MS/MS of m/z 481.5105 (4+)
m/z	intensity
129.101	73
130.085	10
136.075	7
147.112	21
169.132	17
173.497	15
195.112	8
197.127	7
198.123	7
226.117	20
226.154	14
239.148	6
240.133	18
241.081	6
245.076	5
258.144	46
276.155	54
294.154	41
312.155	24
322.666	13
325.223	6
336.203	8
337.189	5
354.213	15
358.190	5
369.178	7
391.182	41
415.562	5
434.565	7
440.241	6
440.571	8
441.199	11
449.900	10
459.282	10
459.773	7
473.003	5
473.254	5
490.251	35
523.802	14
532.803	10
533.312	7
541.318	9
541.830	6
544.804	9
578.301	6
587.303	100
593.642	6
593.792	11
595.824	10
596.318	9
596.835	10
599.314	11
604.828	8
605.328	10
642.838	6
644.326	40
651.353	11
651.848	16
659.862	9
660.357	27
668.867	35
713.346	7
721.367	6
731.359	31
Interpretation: KPQKPVKEEQSGPVDEK
Chance of being right: 99%
Could also be: none found
Calculated monoisotopic mass: 1922.0109 Da
Mass error: +1.0 ppm
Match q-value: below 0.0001
Source protein: Vacuolar protein sorting-associated protein 4B (Vps4b, P46467)
Protein positions: 82-98
Taxon: Mus musculus
Residues whose order the peaks leave open: K1-P2, P5-E9
Ion assignments: y5 587.303, y1-18 129.101, y2 276.155, y2-18 258.144, y3 391.182, y5(2+) 294.154, y6 644.326, b12(2+) 668.867, y4 490.251, y7 731.359, b12-17(2+) 660.357, int(PVD) 312.155, y1 147.112, int(PQ) 226.117, int(PV-28) 169.132, b3 354.213, b9-18(2+) 523.802, b2 226.154, y6(2+) 322.666, int(PVDE) 441.199, y1-17 130.085, b10(2+) 596.835, b8-18(2+) 459.282, b9(2+) 532.803, b12-18(2+) 659.862, b3-18 336.203, int(PV) 197.127, int(PQ-28) 198.123, int(GPVD) 369.178, y7-18 713.346, b8-17(2+) 459.773, int(KPV) 325.223, y13(2+) 721.367, int(DE) 245.076, b3-17 337.189

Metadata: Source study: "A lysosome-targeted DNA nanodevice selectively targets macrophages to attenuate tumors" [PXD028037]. The sample was prepared from Mus musculus. Digestion of the proteins employed trypsin. Instrument = Orbitrap Fusion Lumos; fragmentation = HCD.